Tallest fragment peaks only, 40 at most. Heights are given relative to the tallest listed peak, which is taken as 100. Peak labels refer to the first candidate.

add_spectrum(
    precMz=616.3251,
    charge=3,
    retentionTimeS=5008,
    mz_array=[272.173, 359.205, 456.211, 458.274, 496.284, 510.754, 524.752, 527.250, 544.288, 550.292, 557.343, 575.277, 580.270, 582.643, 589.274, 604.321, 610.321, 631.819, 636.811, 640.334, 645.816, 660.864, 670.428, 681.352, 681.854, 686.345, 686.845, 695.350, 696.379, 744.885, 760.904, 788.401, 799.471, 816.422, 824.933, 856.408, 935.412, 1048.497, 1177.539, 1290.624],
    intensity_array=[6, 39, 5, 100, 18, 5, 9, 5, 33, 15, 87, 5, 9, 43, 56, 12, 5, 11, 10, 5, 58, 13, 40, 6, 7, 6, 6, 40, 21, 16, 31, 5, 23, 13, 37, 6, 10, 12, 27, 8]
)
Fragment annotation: no assignments
Peptide call: unidentified
Measured neutral mass: 1845.953 Da

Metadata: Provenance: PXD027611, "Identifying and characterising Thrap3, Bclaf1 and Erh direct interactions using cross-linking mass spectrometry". Source organism: Mus musculus. Experimental condition: strain: mouse embryonic stem cells; material: nuclear extract; treatment: DSSO cross-linking; extract: anti-ARID1A immunoprecipitation, high-pH reversed-phase fractionated. Digested with trypsin. The instrument in this experiment was Orbitrap Fusion Lumos; ions were fragmented by CID.